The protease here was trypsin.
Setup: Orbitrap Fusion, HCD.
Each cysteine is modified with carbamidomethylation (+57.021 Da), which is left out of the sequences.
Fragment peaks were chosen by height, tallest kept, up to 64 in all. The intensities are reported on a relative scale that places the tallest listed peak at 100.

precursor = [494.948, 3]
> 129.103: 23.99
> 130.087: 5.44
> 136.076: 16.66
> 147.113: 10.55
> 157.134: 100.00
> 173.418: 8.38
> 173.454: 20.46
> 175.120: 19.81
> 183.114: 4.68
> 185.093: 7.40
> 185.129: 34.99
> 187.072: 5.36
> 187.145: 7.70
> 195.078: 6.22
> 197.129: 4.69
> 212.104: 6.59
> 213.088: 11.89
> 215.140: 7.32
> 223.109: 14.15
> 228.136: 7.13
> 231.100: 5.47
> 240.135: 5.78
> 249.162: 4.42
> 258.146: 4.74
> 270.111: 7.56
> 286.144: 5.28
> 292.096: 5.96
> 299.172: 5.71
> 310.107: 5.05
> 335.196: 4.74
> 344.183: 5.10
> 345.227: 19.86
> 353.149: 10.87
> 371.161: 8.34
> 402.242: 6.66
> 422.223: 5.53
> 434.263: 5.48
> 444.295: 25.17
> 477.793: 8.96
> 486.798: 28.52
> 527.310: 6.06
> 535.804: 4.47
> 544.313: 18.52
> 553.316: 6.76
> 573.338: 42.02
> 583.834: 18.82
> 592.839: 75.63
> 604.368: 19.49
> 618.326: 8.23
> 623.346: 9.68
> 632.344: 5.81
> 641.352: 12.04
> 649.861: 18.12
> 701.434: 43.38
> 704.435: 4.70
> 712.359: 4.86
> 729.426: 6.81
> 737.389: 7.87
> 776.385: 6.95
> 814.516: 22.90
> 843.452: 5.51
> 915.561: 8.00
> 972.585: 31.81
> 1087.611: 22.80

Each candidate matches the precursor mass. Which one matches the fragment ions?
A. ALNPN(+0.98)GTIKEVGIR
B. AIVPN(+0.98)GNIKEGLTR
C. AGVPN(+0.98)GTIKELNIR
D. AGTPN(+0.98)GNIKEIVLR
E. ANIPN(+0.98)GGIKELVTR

Option A: ALNPN(+0.98)GTIKEVGIR. Ion matches (b and y): 15 for A, 3 for B, 3 for C, 1 for D and 8 for E.

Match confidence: 0.99
Annotation:
* 175.120 = y1
* 345.227 = y3
* 444.295 = y4
* 573.338 = y5
* 701.434 = y6
* 814.516 = y7
* 915.561 = y8
* 972.585 = y9
* 486.798 = y9^2+
* 1087.611 = y10
* 544.313 = y10^2+
* 592.839 = y11^2+
* 649.861 = y12^2+
* 185.129 = b2
* 299.172 = b3
* 477.793 = y9-18^2+
* 535.804 = y10-17^2+
* 583.834 = y11-18^2+
* 641.352 = y12-17^2+
* 157.134 = a2
* 185.093 = internal PN(+0.98)-28
* 187.145 = internal TI-28
* 197.129 = internal TI-18
* 212.104 = internal NP
* 213.088 = internal PN(+0.98)
* 215.140 = internal TI
* 228.136 = internal LN
* 240.135 = internal KE-18
* 258.146 = internal KE
* 270.111 = internal PN(+0.98)G
* 371.161 = internal PN(+0.98)GT